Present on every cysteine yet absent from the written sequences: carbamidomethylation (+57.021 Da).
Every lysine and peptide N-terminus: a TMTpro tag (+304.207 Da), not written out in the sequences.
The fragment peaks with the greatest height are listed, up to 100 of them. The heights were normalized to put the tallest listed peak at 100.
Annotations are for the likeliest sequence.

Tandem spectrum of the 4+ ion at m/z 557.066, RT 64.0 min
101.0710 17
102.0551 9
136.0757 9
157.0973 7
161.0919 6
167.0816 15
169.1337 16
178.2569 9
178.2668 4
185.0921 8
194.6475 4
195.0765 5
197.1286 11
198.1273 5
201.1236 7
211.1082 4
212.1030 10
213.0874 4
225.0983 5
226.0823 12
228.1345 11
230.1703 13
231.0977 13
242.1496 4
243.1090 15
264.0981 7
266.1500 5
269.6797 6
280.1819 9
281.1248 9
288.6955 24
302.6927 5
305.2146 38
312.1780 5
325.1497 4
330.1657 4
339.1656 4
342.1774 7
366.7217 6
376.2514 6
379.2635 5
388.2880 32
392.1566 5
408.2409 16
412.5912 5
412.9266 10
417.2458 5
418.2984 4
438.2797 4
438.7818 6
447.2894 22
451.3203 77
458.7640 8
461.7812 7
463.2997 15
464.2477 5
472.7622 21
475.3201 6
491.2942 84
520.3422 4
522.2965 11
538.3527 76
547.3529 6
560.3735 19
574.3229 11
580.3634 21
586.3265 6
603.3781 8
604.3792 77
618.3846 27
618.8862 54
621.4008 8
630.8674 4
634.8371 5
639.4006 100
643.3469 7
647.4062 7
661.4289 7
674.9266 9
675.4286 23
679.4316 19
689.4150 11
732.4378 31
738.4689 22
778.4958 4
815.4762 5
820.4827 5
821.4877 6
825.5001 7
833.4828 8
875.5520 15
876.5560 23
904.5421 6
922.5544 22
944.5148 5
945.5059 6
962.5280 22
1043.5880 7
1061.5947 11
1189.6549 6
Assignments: 101.0710 -> imm Q, 102.0551 -> imm E, 157.0973 -> int(PS-28), 167.0816 -> int(PS-18), 185.0921 -> int(PS), 201.1236 -> int(VT), 212.1030 -> int(NP), 213.0874 -> int(TE-18), 228.1345 -> int(VQ), 231.0977 -> int(TE), 242.1496 -> int(LQ), 243.1090 -> int(QN), 269.6797 -> y2^2, 305.2146 -> whole tag, 330.1657 -> int(TEV), 342.1774 -> int(VQN), 451.3203 -> y1, 461.7812 -> y6^2, 463.2997 -> a1, 491.2942 -> b1, 520.3422 -> y2-18, 538.3527 -> y2, 574.3229 -> y8-17^2, 604.3792 -> b2, 639.4006 -> y3, 732.4378 -> b3, 738.4689 -> y4, 815.4762 -> b4-18, 825.5001 -> y5, 833.4828 -> b4, 904.5421 -> y6-18, 922.5544 -> y6, 944.5148 -> b5-18, 945.5059 -> b5-17, 962.5280 -> b5, 1043.5880 -> b6-18, 1061.5947 -> b6, 1189.6549 -> b7
Suggested sequence: WLQTEVQNPSVTSK [near certain]
Modified residues: only the fixed ones
Chemical formula: C87[13C]14H163N21[15N]4O30
Matched intensity: 55%
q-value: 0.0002
Source protein: Bifunctional epoxide hydrolase 2 (Ephx2, P34914)
Protein's organism: Mus musculus
Neutral mass: 2224.235 Da
Residues the ladder does not order: none

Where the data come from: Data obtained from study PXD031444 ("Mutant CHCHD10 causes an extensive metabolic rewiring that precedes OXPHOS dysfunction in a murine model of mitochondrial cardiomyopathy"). Sampled organism(s): Mus musculus. The enzyme used for digestion was trypsin. Instrument: Orbitrap Fusion Lumos; fragmentation: HCD.